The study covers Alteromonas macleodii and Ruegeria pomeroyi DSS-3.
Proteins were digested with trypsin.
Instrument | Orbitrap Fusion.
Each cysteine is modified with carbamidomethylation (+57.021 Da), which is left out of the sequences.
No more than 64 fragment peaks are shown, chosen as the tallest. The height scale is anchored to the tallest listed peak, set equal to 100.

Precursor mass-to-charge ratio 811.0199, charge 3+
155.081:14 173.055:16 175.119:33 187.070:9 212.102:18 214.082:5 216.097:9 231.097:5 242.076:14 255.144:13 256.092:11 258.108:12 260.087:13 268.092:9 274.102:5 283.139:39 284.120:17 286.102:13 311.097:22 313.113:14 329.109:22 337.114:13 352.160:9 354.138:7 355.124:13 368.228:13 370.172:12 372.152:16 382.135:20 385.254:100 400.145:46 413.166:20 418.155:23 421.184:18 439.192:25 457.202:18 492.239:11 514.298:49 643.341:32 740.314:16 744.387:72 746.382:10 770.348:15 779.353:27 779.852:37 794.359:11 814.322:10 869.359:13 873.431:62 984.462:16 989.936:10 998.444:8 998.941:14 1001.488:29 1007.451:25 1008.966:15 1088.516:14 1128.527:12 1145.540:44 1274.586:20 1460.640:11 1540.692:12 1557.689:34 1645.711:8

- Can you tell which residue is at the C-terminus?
  That is arginine (R).

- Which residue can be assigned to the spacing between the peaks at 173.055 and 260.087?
  The step is 87.032; serine (S) has residue mass 87.032 and matches it.

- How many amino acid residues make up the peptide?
  25 residues long.

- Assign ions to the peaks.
  385.254 -> y3 | 744.387 -> y6 | 873.431 -> y7 | 514.298 -> y4 | 400.145 -> b5-H2O | 1145.540 -> y10 | 283.139 -> int. APGG | 779.852 -> y14²⁺ 13C | 1557.689 -> y14 | 175.119 -> y1 | 643.341 -> y5 | 1001.488 -> y8 | 779.353 -> y14²⁺ | 1007.451 -> y20²⁺ | 418.155 -> b5 | 329.109 -> b4-H2O | 413.166 -> int. PGEE | 1274.586 -> y11 | 212.102 -> int. PGG | 457.202 -> int. PGGASS | 173.055 -> b2 | 984.462 -> y8-NH3 | 770.348 -> y14-H2O²⁺ | 998.941 -> y20-NH3²⁺ | 155.081 -> int. PG | 1088.516 -> y9 | 242.076 -> b3-H2O | 368.228 -> y3-NH3 | 260.087 -> b3 | 370.172 -> int. PGGAS | 258.108 -> int. QE | 256.092 -> int. EGS-H2O | 492.239 -> y8-H2O²⁺ | 1460.640 -> y13 | 216.097 -> int. SQ | 187.070 -> int. GE | 998.444 -> y20-H2O²⁺ | 274.102 -> int. EGS | 231.097 -> int. ET

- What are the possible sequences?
  DGSSAPGGASSPGEEGSQETEEPLR
Conf.: very strong
Also possible: none in contention

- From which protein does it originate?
  UvrABC system protein A (uvrA, Q5LRB1, Ruegeria pomeroyi), residues 243 to 267.

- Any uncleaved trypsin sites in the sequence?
  No.

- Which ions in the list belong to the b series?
  b2, b3 and b5.